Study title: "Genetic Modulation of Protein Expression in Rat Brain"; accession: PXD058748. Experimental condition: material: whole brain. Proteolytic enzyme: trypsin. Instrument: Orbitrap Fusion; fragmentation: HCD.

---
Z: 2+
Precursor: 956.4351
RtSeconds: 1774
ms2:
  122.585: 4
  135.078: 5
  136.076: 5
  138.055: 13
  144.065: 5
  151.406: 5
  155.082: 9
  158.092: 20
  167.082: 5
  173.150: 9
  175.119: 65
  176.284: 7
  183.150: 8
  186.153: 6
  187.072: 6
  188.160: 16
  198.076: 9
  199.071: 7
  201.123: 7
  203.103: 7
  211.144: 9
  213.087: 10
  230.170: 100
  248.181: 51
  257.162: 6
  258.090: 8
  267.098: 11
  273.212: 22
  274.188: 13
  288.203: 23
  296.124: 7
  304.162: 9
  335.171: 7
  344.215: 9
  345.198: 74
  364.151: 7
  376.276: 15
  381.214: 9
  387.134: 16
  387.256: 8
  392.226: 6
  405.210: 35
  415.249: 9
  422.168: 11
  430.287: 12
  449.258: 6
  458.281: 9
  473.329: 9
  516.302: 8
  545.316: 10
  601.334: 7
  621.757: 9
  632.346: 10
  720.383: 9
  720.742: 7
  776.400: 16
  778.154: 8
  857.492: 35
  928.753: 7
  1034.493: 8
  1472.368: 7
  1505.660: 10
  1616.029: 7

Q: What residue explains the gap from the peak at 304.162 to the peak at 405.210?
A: The gap equals 101.048 and corresponds to threonine (T), which has a residue mass of 101.048.

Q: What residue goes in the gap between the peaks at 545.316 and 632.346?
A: The residue mass of serine (S) is 87.032, which matches the gap of 87.030.

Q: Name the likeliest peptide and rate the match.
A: [TMT6plex]-DISSSGPC[Carbamidomethyl]EVMDTER - 99%

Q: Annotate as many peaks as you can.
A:
ion	m/z
y1+	175.119
y2+	304.162
y3+	405.210
b1+	345.198
b2+	458.281
b3+	545.316
b4+	632.346
b6+	776.400
y1-NH3+	158.092
a2+	430.287
int. PC[Carbamidomethyl]E	387.134
intact tag	230.170

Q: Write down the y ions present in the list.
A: y1, y2 and y3.

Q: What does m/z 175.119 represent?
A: m/z 175.119: y1+, the last residue (R), charge 1+.